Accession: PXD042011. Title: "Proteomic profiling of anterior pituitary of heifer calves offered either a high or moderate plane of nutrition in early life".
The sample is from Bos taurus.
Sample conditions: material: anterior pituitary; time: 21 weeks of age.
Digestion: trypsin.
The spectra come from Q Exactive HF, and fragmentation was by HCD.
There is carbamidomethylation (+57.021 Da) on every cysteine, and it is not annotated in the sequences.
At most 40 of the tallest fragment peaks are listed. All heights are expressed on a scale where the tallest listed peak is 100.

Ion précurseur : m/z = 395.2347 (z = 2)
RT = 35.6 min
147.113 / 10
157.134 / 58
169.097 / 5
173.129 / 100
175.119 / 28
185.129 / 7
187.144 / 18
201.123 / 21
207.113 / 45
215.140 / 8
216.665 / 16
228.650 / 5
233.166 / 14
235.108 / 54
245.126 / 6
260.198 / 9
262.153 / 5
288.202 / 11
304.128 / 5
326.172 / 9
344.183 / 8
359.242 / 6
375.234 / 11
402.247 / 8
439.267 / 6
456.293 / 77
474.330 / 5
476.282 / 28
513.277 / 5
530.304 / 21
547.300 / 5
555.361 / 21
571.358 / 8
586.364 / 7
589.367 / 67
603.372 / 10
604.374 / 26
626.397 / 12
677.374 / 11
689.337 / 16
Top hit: YAVPALR
Match confidence: 0.99
Alternative assignments: n/a
Modifications: none
Protein: Protein disulfide-isomerase A5 (PDIA5, Q2KIL5)
Protein positions: 366-372
Species: Bos taurus
Stretches of unproven order: none
Ions assigned: 456.293 = y4, 235.108 = b2, 207.113 = a2, 175.119 = y1, 555.361 = y5, 626.397 = y6, 288.202 = y2, 439.267 = y4-NH3, 359.242 = y3, 228.650 = y4++